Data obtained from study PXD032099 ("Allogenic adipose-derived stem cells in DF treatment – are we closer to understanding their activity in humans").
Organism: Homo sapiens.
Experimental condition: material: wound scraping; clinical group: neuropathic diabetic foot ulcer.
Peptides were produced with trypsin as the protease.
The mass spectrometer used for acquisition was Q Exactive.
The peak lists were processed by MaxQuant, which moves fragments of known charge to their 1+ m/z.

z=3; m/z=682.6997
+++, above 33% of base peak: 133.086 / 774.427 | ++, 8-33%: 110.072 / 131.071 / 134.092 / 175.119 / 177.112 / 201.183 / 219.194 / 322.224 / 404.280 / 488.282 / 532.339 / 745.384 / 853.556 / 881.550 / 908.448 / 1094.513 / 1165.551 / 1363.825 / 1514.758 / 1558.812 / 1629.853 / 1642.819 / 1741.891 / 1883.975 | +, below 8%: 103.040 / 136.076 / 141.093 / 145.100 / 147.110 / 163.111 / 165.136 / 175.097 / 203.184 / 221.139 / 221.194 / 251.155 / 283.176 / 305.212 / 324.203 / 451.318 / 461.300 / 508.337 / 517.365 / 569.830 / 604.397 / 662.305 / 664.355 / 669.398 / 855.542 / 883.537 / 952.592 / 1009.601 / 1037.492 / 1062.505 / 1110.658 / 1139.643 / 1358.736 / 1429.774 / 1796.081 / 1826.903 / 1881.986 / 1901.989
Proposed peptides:
- (itraq8)-VPTLERHYEELQAR isolated at M+1 0.40
- something else 0.60
Neutral mass: 2045.077 Da (M+1 peak)
Identified fragments:
  175.119 y1+
  745.384 y6+
  908.448 y7+
  404.280 b1+
  1429.774 b9+
  1558.812 b10+
  110.072 Imm-H
  136.076 Imm-Y
  305.212 cleaved tag